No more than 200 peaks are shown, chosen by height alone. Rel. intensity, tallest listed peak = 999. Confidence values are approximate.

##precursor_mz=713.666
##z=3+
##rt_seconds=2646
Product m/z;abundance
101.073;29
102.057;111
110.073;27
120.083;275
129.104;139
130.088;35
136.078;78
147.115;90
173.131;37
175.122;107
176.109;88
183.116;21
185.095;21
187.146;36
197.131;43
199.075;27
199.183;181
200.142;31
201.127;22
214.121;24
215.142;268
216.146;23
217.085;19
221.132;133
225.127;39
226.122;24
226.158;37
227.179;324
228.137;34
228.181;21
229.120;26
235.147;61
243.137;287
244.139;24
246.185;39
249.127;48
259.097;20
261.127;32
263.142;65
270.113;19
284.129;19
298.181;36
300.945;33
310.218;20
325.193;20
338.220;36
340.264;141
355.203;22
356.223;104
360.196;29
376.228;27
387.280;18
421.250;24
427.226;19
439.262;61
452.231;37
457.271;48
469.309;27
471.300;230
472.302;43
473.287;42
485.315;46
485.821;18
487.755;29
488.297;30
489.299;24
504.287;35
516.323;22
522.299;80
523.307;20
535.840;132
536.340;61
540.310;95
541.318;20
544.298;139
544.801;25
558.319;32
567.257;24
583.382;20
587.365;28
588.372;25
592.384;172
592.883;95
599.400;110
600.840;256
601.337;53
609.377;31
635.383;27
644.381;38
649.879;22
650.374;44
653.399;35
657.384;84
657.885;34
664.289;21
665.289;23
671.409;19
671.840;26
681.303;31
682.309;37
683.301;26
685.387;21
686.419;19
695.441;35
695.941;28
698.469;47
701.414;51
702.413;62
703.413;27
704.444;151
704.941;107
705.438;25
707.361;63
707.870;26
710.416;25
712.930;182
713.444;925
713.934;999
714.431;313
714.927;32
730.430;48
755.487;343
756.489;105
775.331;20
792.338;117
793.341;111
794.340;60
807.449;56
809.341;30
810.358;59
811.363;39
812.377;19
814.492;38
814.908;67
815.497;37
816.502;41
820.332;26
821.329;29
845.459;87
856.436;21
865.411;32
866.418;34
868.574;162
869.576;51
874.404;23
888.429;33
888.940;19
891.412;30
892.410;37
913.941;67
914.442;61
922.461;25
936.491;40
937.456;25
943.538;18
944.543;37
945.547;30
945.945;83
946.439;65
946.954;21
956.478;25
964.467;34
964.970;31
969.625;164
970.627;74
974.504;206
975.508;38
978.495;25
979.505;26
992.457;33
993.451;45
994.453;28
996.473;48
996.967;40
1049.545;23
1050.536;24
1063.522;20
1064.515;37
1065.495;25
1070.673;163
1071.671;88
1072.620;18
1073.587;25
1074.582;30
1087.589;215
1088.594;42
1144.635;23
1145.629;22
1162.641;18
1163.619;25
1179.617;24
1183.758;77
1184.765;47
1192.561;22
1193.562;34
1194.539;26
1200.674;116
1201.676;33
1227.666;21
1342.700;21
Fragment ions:
mz,ion
175.122,y1+
387.280,y3+
516.323,y4+
644.381,y5+
807.449,y6+
936.491,y7+
1179.617,y9+
671.840,y10++
707.361,y11++
814.908,y13++
888.429,y14++
945.945,y15++
996.473,y16++
249.127,b2+
856.436,y14-CH4SO++
913.941,y15-CH4SO++
964.467,y16-CH4SO++
221.132,a2+
101.073,Imm-Q
102.057,Imm-E
120.083,Imm-F
136.078,Imm-Y
914.442,y15-CH4SO++ iso1
946.439,y15++ iso1
964.970,y16-CH4SO++ iso1
996.967,y16++ iso1
Hits:
* FTDM[Oxidation]SQAYDKEYQEIVR [90%]
Molecular formula: C93H139N23O33S
Share of listed intensity explained: 12%
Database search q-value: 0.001
Protein match: Purine nucleoside phosphorylase (RAK27_09320, A0AAW9K623)
Position in protein: 154-170
Residues whose order the peaks leave open: S5-Q6, D9-K10, I15-V16
Probably mixed in: ILIIEDEKNLAR, 2+, precursor 713.93. Ions: b2+ 227.179, b3+ 340.264, y4+ 473.287, y6+ 730.430, y7+ 845.459, y8+ 974.504, y9+ 1087.589, y10+ 1200.674

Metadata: Sample conditions: material: bacterial cells; medium: meat simulation medium; time: exponential growth phase. enzyme=trypsin. Spectra from Q Exactive HF-X, fragmentation method HCD.